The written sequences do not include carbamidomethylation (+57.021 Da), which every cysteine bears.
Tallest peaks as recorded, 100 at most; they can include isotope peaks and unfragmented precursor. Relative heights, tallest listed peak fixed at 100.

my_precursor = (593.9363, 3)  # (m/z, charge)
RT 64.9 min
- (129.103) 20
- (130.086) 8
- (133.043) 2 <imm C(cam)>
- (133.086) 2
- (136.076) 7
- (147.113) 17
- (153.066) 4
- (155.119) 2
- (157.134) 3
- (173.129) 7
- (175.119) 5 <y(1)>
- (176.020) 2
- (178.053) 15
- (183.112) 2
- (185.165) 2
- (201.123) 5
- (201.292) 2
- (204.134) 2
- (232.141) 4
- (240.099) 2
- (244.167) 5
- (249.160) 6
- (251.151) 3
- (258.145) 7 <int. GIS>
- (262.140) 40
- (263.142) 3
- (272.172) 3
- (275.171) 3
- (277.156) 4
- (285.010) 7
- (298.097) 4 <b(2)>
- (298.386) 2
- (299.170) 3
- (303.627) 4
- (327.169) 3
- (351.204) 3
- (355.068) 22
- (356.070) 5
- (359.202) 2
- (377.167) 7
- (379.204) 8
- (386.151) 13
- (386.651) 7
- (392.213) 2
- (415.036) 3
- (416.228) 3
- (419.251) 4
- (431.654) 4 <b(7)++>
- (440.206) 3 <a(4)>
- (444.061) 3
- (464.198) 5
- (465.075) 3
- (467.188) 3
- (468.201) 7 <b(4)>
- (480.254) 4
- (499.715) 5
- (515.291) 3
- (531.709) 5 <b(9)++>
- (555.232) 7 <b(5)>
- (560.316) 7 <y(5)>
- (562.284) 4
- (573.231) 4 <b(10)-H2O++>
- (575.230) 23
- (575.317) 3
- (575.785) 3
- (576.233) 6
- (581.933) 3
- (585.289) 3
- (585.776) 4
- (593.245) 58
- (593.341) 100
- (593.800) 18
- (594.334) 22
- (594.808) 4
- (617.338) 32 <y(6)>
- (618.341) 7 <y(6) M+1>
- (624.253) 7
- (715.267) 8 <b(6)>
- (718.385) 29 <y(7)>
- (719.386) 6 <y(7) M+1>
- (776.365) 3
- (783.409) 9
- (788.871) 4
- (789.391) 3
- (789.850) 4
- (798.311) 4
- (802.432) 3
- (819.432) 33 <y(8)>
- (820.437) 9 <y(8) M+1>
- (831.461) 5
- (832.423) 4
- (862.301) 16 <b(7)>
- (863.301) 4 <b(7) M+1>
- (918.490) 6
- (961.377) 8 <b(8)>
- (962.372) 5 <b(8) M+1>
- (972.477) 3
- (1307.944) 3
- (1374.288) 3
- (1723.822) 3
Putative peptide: HCGISCM[Oxidation]VTTGGTNLR
P(correct): 0.99
Mods: oxidation on M7 | Chemical formula: C69H118N24O25S3 | Calculated monoisotopic mass: 1778.7862 Da | Intensity explained: 26% | Bond coverage: 10 of 15 | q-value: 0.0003 | From protein: ATP-dependent RNA helicase DHH1 (DHH1, P39517) | Protein positions: 140-155 | Protein's organism: Saccharomyces cerevisiae | Order taken from the database: H1-C2, G3-I4, G12-L15

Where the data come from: Derived from Saccharomyces cerevisiae. FLAG-tagged Xrn1 interactome affinity purified from yeast, separated by SDS-PAGE, in-gel trypsin digestion, LC-MS/MS on Q Exactive. Recorded for this sample: treatment: anti-FLAG pull-down (bait Xrn1-FLAG); extract: SDS-PAGE in-gel tryptic digest. Digested with trypsin. The fragmentation method was HCD, and the measurements were made on Q Exactive.